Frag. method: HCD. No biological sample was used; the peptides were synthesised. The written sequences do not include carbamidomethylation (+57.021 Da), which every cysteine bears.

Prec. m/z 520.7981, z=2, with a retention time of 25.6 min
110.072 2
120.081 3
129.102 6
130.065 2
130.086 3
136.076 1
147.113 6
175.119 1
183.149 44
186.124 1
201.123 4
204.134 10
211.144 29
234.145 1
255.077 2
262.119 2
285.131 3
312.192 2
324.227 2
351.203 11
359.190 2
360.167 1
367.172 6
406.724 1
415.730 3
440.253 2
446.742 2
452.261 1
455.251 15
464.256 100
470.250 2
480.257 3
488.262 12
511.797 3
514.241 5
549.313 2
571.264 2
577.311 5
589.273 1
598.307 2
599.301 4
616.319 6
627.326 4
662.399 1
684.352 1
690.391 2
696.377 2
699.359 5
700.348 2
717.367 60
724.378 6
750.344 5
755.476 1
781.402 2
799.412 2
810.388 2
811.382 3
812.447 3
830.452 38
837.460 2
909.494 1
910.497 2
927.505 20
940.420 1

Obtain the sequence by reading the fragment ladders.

Precursor: m/z 520.7981; charge: 2+; neutral mass: 1039.582 Da.

For the y series, read from the C-terminus and start from water plus a proton (19.018):
y1 147.113: +128.095 = K
y2 204.134: +57.021 = G
y3 351.203: +147.069 = F
y4 488.262: +137.059 = H
y5 616.319: +128.057 = Q
y6 717.367: +101.048 = T
y7 830.452: +113.085 = L/I
y8 927.505: +97.053 = P
Intact peptide (MH+) less the final y ion: 113.08 = L/I

b series, reading in from the N-terminus, initial value a proton (1.007):
b2 211.144: +210.137 = possibly L/I + P
b3 324.227: +113.083 = L/I
b(n) 690.391: +366.164 = a stretch that the mass alone does not identify
b(n) 837.460: +147.069 = F
How far from the last b ion to MH+ minus water? 185.12 = possibly G + K

This spectrum was matched to LPITQHFGK, which has a computed mass of 1039.581 Da. The mass differences alone cannot distinguish L from I.

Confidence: very strong
Peaks accounted for:
mz,ion
464.256,y8++
717.367,y6
183.149,a2
830.452,y7
211.144,b2
927.505,y8
455.251,y8-H2O++
488.262,y4
351.203,y3
204.134,y2
129.102,y1-H2O
616.319,y5
724.378,int PITQHF
147.113,y1
367.172,int TQH
577.311,int PITQH
514.241,int TQHF
699.359,y6-H2O
415.730,y7++
812.447,y7-H2O
130.086,y1-NH3
511.797,parent-H2O++
480.257,int ITQH
120.081,imm(F)
312.192,int PIT
110.072,imm(H)
440.253,int PITQ
470.250,y4-H2O
700.348,y6-NH3
690.391,b6
324.227,b3
359.190,y6++
837.460,b7
186.124,y2-H2O
662.399,a6
406.724,y7-H2O++
909.494,y8-H2O